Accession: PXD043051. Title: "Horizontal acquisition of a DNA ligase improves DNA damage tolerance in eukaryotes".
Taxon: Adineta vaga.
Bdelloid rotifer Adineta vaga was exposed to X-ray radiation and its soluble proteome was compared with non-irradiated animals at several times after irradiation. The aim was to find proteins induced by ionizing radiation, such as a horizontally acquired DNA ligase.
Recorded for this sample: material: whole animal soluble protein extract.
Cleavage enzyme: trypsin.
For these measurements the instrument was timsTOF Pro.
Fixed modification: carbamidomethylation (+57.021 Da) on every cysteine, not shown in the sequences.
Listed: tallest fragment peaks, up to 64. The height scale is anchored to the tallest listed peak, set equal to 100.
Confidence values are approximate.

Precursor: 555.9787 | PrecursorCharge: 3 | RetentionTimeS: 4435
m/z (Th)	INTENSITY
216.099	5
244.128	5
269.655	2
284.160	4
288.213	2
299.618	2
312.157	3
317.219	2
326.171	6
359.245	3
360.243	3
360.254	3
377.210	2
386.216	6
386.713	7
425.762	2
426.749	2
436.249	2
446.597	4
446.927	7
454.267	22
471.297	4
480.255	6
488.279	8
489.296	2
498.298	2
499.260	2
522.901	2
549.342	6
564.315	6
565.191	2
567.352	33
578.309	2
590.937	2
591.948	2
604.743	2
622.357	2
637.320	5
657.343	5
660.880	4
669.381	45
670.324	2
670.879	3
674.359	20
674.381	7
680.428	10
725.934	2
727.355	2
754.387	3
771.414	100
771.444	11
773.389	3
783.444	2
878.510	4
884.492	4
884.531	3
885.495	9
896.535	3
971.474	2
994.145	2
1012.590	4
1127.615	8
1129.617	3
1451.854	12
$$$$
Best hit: TNLPIDKIPWEALR (90%)
Elemental formula: C77H124N20O21
Matched intensity: 66%
Bond coverage: 9 of 13
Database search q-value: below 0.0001
Observed mass: 1664.914 Da
Order taken from the database: T1-N2, P4-I5, A12-R14
Fragment matches: 771.414 y6+, 669.381 y11++, 567.352 PIDKI internal, 454.267 PIDK internal, 674.359 y5+, 488.279 y4+, 1127.615 y9+, 564.315 y9++, 326.171 PID internal, 386.216 y6++, 216.099 b2+, 657.343 y5-NH3+, 637.320 b6-NH3+, 244.128 DK internal, 660.880 y11-NH3++, 1012.590 y8+, 878.510 b8-NH3+, 884.492 y7+, 754.387 y6-NH3+, 312.157 b3-NH3+, 359.245 y3+, 377.210 y6-H2O++, 725.934 y12++